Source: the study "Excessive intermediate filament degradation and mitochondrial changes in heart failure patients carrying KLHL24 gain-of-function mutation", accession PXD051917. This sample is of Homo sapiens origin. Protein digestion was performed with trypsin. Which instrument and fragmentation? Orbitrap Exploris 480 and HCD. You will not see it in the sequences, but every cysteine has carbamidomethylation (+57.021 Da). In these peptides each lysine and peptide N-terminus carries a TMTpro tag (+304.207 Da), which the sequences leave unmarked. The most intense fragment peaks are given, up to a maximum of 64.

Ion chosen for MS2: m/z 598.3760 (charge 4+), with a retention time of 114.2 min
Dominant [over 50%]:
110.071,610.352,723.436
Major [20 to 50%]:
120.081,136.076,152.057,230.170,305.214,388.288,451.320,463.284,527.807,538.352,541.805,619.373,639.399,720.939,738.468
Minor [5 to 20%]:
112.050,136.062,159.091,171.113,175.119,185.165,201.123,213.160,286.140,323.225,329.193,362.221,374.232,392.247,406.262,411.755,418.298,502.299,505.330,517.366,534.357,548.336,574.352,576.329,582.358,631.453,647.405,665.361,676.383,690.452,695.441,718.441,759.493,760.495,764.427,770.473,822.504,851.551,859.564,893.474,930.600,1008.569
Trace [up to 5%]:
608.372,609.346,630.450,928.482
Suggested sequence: SAFLVADKVIVTSK (confidence 0.99)
Chemical formula: C92[13C]21H191N19[15N]6O29 | Calculated monoisotopic mass: 2389.4766 Da | Error: -0.7 ppm | Matched intensity: 55% | Observed mass: 2389.475 Da
Peak annotations:
451.320,y1
538.352,y2
639.399,y3
738.468,y4
851.551,y5
392.247,b1
463.284,b2
610.352,b3
723.436,b4
822.504,b5
1008.569,b7
720.939,b8²⁺
770.473,b9²⁺
582.358,a3
695.441,a4
171.113,internal VA
185.165,internal LV-CO
201.123,internal VT
213.160,internal LV
286.140,internal VAD
548.336,internal DK
619.373,internal ADK
647.405,internal DKV
718.441,internal VADK
120.081,imm(F)
305.214,intact tag